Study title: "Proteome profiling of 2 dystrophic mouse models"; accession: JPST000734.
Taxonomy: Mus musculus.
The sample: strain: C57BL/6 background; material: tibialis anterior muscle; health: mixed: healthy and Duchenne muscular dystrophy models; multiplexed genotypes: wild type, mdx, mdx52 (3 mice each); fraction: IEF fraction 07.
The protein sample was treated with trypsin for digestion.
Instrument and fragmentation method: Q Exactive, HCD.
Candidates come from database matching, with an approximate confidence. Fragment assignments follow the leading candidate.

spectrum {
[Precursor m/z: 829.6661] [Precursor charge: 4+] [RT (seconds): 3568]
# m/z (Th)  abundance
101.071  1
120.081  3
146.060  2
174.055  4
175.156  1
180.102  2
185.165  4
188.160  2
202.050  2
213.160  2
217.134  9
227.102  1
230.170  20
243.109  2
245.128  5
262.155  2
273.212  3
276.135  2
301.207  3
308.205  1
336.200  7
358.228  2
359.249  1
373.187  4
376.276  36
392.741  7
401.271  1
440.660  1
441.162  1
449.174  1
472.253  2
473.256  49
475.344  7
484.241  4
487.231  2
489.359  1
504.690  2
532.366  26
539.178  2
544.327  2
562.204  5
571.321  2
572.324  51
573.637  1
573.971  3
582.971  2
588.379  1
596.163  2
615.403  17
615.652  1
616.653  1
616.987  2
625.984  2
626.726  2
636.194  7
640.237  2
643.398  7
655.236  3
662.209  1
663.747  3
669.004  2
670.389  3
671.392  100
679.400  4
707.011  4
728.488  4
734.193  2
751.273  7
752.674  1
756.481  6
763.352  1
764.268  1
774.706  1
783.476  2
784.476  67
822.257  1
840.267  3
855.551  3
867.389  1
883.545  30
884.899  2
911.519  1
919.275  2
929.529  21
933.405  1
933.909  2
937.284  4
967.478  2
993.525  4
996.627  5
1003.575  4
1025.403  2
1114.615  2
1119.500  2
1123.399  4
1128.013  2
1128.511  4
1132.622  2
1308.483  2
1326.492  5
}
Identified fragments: 301.207 b1; 358.228 b2; 473.256 b3; 572.324 b4; 671.392 b5; 784.476 b6; 883.545 b7; 996.627 b8; 273.212 a1; 544.327 a4; 643.398 a5; 756.481 a6; 855.551 a7; 185.165 internal VL-CO; 213.160 internal VL; 217.134 internal PF-CO; 227.102 internal PE; 243.109 internal QN; 245.128 internal PF; 276.135 internal FQ; 373.187 internal PFQ; 487.231 internal PFQN; 101.071 Imm-Q; 120.081 Imm-F; 230.170 tag ion
Rank 1: [TMT6plex]-AGDVVLVIPFQNPEEQDEGWLMGVK[Succinyl]ES (about even)
Measured neutral mass: 3314.635 Da